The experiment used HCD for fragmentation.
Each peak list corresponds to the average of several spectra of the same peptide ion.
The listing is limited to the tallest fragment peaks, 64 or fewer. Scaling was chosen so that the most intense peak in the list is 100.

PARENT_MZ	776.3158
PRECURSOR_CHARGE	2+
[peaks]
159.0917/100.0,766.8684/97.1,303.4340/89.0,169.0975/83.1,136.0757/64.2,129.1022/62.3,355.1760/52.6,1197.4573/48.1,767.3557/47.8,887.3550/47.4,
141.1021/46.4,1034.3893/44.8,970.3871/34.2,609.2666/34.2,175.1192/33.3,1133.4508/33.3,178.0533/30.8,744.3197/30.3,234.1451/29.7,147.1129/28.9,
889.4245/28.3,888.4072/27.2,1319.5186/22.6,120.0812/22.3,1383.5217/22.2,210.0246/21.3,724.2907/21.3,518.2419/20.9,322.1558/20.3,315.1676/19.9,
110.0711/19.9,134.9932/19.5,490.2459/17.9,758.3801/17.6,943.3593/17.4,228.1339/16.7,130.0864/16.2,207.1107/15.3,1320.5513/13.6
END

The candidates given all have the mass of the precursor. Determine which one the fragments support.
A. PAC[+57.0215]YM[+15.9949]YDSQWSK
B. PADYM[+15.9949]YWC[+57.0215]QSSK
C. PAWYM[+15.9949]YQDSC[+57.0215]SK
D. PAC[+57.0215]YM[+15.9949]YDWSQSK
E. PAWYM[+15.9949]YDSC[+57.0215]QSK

Option: E; peptide: PAWYM[+15.9949]YDSC[+57.0215]QSK. Count of matched b and y ions: 4 for A, 6 for B, 10 for C, 4 for D and 12 for E.

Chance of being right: 99%
Identified fragments: 147.11 [y1] | 234.15 [y2] | 609.27 [y5] | 724.29 [y6] | 887.36 [y7] | 1034.39 [y8] | 1197.46 [y9] | 1383.52 [y10] | 169.10 [b2] | 355.18 [b3] | 518.24 [b4] | 943.36 [b7] | 129.10 [y1-H2O] | 130.09 [y1-NH3] | 970.39 [y8-CH4SO] | 1133.45 [y9-CH4SO] | 1319.52 [y10-CH4SO] | 141.10 [a2] | 490.25 [a4] | 744.32 [p-CH4SO(2+)] | 136.08 [Imm-Y] | 159.09 [Imm-W]